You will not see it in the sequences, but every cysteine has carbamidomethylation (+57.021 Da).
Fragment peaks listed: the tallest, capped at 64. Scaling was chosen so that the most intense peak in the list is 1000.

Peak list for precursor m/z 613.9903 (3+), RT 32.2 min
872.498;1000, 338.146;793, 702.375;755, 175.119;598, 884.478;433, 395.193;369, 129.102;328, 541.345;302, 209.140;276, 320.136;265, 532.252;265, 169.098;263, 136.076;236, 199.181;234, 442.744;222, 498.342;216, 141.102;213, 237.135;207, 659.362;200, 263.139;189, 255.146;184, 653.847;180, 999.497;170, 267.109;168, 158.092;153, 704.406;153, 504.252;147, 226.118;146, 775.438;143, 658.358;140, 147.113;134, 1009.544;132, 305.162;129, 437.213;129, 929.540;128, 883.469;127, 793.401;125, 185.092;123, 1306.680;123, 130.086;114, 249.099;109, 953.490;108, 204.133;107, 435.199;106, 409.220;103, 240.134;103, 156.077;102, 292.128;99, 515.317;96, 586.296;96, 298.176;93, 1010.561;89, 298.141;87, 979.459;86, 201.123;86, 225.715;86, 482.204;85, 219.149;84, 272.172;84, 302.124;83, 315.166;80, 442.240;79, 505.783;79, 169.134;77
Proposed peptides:
  AEHVPPAEHPAYPVGLR | 0.99
PTMs: none | Chemical formula: C84H126N24O23 | Monoisotopic mass: 1838.9428 Da | Precursor error: +3.4 ppm | Bonds covered: 9 of 16 | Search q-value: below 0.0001 | From protein: Uroporphyrinogen-III C-methyltransferase (cobA, A0ABY6I2D4) | Residues: 2-18
What each peak is:
872.498;1000 (y8), 338.146;793 (b3), 702.375;755 (y13++), 175.119;598 (y1), 884.478;433 (none), 395.193;369 (internal-PPAE), 129.102;328 (none), 541.345;302 (y5), 209.140;276 (none), 320.136;265 (b3-H2O), 532.252;265 (internal-PPAEH), 169.098;263 (none), 136.076;236 (imm. Y), 199.181;234 (none), 442.744;222 (none), 498.342;216 (none), 141.102;213 (none), 237.135;207 (none), 659.362;200 (none), 263.139;189 (none), 255.146;184 (none), 653.847;180 (y12++), 999.497;170 (none), 267.109;168 (none), 158.092;153 (y1-NH3), 704.406;153 (y6), 504.252;147 (none), 226.118;146 (none), 775.438;143 (y7), 658.358;140 (none), 147.113;134 (none), 1009.544;132 (y9), 305.162;129 (none), 437.213;129 (b4), 929.540;128 (none), 883.469;127 (none), 793.401;125 (none), 185.092;123 (none), 1306.680;123 (y12), 130.086;114 (none), 249.099;109 (none), 953.490;108 (none), 204.133;107 (none), 435.199;106 (internal-PAEH), 409.220;103 (a4), 240.134;103 (none), 156.077;102 (none), 292.128;99 (none), 515.317;96 (none), 586.296;96 (none), 298.176;93 (none), 1010.561;89 (none), 298.141;87 (internal-PAE), 979.459;86 (none), 201.123;86 (none), 225.715;86 (none), 482.204;85 (none), 219.149;84 (none), 272.172;84 (none), 302.124;83 (none), 315.166;80 (none), 442.240;79 (none), 505.783;79 (none), 169.134;77 (none)

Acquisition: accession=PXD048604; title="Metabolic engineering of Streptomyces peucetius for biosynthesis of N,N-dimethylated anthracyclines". Organism(s): Streptomyces peucetius subsp. caesius. The industrial Streptomyces peucetius strain G001 was engineered with aclarubicin and rhodomycin pathway genes and a dnrS deletion to produce N,N-dimethylated anthracyclines. Label-free quantitative proteomics of the engineered strain MAG304, grown in E1 medium and harvested after 2, 3 or 4 days, was used to check whether the P450 DoxA is abundant enough. The peptides result from digestion with trypsin. How were the spectra acquired? On Q Exactive HF, using HCD.